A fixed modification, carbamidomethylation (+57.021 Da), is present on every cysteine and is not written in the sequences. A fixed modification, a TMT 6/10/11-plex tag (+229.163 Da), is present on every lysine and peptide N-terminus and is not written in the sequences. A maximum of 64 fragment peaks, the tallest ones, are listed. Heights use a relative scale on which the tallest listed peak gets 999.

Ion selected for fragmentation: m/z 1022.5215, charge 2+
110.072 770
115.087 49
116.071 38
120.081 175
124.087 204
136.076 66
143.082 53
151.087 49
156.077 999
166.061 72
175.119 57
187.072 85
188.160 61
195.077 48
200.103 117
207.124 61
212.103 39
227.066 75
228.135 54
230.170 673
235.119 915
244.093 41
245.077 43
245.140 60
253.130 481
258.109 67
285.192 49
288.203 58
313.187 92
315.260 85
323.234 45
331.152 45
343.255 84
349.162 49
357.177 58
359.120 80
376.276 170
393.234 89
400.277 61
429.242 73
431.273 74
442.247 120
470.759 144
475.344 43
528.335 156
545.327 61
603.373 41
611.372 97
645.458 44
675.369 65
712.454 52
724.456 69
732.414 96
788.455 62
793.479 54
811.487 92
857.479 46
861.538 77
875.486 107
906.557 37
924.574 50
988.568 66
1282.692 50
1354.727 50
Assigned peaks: 156.077 -> y1 +H, 253.130 -> y2 +P, 343.255 -> b1 +L, 400.277 -> b2 +G, 528.335 -> b3 +Q, 675.369 -> b4 +M[Oxidation], 788.455 -> b5 +L, 875.486 -> b6 +S, 988.568 -> b7 +I, 235.119 -> y2-H2O, 349.162 -> y3-H2O, 611.372 -> b4-CH4SO, 724.456 -> b5-CH4SO, 811.487 -> b6-CH4SO, 857.479 -> b6-H2O, 924.574 -> b7-CH4SO, 1282.692 -> b10-CH4SO, 315.260 -> a1, 357.177 -> internal IQD, 359.120 -> internal QDD, 110.072 -> imm(H), 120.081 -> imm(F), 230.170 -> intact tag
What it could be:
* LGQM[Oxidation]LSIQDDAFINPH	0.99
Mods: oxidation on M4 | Elemental formula: C87[13C]4H143N22[15N]O28S | Theoretical neutral mass: 2043.0298 Da | Share of listed intensity explained: 65% | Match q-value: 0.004 | Protein: Atypical kinase COQ8A, mitochondrial (Coq8a, Q60936) | Position in protein: 274-289 | Residues the ladder does not order: Q8-N14

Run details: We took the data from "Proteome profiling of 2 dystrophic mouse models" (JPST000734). Taxon: Mus musculus. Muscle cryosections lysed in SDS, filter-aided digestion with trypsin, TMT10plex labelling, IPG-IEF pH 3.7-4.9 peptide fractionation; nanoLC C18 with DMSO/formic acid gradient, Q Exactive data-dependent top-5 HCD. Experimental condition: strain: C57BL/6 background; material: tibialis anterior muscle; health: mixed: healthy and Duchenne muscular dystrophy models; multiplexed genotypes: wild type, mdx, mdx52 (3 mice each); fraction: IEF fraction 25. Proteolysis was carried out with trypsin. Peptides were fragmented with HCD and the spectra were recorded on Q Exactive.